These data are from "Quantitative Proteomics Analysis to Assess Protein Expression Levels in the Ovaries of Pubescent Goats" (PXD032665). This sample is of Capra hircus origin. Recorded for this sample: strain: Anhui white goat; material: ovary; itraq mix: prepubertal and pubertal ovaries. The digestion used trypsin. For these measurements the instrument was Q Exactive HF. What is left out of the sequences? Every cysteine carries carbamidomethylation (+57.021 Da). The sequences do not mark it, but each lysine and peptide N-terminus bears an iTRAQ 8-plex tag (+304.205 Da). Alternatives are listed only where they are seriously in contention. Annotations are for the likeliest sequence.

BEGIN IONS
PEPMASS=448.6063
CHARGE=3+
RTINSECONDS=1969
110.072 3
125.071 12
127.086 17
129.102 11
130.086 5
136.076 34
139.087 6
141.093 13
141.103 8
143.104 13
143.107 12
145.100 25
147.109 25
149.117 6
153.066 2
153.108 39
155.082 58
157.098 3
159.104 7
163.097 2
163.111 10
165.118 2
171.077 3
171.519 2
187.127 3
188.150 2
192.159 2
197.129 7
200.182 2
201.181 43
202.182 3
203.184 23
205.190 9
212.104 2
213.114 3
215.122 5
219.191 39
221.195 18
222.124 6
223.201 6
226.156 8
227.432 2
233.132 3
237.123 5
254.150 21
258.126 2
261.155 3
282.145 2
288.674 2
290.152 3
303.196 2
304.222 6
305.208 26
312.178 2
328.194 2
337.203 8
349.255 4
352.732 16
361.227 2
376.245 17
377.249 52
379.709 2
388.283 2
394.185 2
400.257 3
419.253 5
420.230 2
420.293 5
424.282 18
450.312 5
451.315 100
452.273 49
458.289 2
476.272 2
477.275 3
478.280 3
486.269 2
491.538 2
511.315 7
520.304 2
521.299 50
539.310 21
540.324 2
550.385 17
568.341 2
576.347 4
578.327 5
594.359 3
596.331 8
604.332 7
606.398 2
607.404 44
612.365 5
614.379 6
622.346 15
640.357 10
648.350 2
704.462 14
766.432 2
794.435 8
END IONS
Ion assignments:
y1+	451.32
y2+	550.39
y3+	607.40
y4+	704.46
y4++	352.73
b1+	452.27
b2+	539.31
b3+	640.36
b5+	794.44
b2-H2O+	521.30
b3-H2O+	622.35
a1+	424.28
a2+	511.32
a3+	612.37
a5+	766.43
PGV internal	254.15
tag ion	305.21
Proposed peptide: FSTPGVK
Assignment confidence: 99%
Molecular formula: C48[13C]14H102N14[15N]2O16
Calculated mass: 1342.8070 Da
Precursor mass error: -7.4 ppm
Intensity explained: 38%
Observed mass: 1342.797 Da